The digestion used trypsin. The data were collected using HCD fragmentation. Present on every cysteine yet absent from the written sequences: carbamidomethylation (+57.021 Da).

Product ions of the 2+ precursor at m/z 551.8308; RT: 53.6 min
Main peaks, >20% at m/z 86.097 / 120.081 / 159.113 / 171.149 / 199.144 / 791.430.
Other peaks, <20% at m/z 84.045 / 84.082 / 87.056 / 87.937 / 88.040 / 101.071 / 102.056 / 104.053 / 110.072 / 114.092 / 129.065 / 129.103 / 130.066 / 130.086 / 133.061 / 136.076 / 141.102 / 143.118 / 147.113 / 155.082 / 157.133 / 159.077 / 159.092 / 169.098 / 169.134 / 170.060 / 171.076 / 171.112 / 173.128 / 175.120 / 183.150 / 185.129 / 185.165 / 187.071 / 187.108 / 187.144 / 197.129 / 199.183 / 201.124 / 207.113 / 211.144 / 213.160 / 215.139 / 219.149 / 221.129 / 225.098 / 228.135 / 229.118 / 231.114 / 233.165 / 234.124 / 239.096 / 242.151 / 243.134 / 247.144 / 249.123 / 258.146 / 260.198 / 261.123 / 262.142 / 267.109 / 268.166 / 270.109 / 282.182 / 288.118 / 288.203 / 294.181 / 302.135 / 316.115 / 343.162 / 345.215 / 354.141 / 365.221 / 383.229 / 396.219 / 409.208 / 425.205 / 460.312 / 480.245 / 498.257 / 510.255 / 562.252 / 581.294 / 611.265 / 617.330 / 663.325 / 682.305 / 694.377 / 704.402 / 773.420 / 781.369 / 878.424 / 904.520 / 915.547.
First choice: VVIPLATDFK 99%
Molecular formula: C53H87N11O14
Theoretical neutral mass: 1101.6434 Da
Backbone bonds with an ion: 8 of 9
Measured neutral mass: 1101.647 Da
Order not fixed by the main ion series: none
Peak assignments:
86.10: Imm-L/I
199.14: b2
171.15: a2
791.43: y7
120.08: Imm-F
294.18: y2
129.10: y1-H2O
84.08: Imm-K-NH3
147.11: y1
183.15: int. IP-CO
581.29: y5
498.26: int. PLATD
396.22: y7^2
211.14: int. IP
510.26: y4
130.09: y1-NH3
694.38: y6
904.52: y8
282.18: int. PLA
185.17: int. VI-CO
88.04: Imm-D
157.13: int. LA-CO
409.21: y3
213.16: int. VI
383.23: int. PLAT
185.13: int. LA
270.11: int. ATD-H2O
288.12: int. ATD
773.42: y7-H2O